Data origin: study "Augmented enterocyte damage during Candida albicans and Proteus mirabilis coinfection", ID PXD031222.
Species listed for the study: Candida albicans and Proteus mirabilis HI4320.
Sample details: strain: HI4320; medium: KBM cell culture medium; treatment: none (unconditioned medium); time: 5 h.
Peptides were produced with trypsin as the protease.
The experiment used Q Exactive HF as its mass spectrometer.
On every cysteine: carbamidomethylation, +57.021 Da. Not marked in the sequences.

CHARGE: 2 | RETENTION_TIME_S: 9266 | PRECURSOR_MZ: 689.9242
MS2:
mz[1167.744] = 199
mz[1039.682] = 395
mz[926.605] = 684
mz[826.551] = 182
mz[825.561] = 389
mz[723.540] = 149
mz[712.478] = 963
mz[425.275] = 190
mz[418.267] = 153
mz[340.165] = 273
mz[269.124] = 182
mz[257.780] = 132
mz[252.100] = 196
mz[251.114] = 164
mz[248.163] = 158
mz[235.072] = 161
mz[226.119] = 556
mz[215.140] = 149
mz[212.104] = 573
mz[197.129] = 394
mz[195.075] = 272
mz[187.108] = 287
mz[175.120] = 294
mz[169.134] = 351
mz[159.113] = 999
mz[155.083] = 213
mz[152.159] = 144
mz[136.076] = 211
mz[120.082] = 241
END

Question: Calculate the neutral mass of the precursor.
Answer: It is 1377.834 Da, since (m/z − 1.00728) × 2 gives that value.

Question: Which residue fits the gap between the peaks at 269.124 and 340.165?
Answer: The gap is 71.041, which matches alanine (A), residue mass 71.037.

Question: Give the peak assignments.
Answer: {"175.120": "y1 +R", "712.478": "y6", "825.561": "y7 +L", "926.605": "y8 +T", "1039.682": "y9 +L", "1167.744": "y11 +GA", "212.104": "b2 +NP", "269.124": "b3 +G", "340.165": "b4 +A", "195.075": "b2-NH3", "251.114": "b3-H2O", "252.100": "b3-NH3", "155.083": "internal PG", "197.129": "internal LT-H2O", "215.140": "internal LT", "226.119": "internal PGA", "425.275": "internal LTLP"}

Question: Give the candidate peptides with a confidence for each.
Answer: NPGALTLPTLLLR, 99%

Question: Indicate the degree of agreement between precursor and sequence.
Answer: We calculate m/z 689.9245, so the error is -0.4 ppm.

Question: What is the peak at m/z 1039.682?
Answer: What appears at m/z 1039.682 is y9, namely the last 9 residues (LTLPTLLLR), charge 1+.

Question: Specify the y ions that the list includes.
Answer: y1, y6, y7, y8, y9 and y11.